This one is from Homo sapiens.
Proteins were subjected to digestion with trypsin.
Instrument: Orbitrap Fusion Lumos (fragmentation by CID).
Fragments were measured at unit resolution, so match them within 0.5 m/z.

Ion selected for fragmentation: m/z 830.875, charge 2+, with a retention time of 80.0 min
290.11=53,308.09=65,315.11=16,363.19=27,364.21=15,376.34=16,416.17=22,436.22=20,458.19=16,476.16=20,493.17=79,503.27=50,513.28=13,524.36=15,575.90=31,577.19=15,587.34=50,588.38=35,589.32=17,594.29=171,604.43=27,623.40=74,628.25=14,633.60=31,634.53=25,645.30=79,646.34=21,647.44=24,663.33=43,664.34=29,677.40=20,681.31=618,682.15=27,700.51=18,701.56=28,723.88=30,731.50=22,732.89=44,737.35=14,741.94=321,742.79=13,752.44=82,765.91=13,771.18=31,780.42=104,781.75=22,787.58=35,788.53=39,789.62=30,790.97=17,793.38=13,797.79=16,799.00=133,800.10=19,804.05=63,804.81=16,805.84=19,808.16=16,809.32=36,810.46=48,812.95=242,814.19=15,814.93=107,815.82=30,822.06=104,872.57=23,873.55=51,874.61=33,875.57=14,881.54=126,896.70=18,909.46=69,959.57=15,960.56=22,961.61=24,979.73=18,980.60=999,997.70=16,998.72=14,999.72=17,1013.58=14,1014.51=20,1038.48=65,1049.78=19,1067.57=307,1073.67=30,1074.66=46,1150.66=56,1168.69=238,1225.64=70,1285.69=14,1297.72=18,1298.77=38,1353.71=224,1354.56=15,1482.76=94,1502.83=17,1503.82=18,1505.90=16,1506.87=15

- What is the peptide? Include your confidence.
  (+229.16)-M(+15.99)FVEEVSTGQEC(+57.02)
Estimated confidence: almost certain, 99%

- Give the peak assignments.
  980.60 -> b6 | 681.31 -> y6 | 1067.57 -> b7 | 1168.69 -> b8 | 1353.71 -> b10 | 594.29 -> y5 | 881.54 -> b5 | 822.06 -> prec-H2O++ | 780.42 -> y7 | 1482.76 -> b11 | 752.44 -> b4 | 493.17 -> y4 | 623.40 -> b3 | 1225.64 -> b9 | 909.46 -> y8 | 308.09 -> y2 | 1038.48 -> y9 | 1150.66 -> b8-H2O | 290.11 -> y2-H2O | 663.33 -> y6-H2O | 682.15 -> y6 iso1 | 476.16 -> y4-NH3 | 436.22 -> y3 | 1354.56 -> b10 iso1

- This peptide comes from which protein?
  Alanine--tRNA ligase, cytoplasmic (AARS1, P49588), residues 514 to 525.

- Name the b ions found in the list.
  b3, b4, b5, b6, b7, b8, b9, b10 and b11.

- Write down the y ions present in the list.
  y2, y3, y4, y5, y6, y7, y8 and y9.

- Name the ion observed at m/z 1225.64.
  The annotation at m/z 1225.64 is b9, which stands for the first 9 residues (MFVEEVSTG), charge 1+.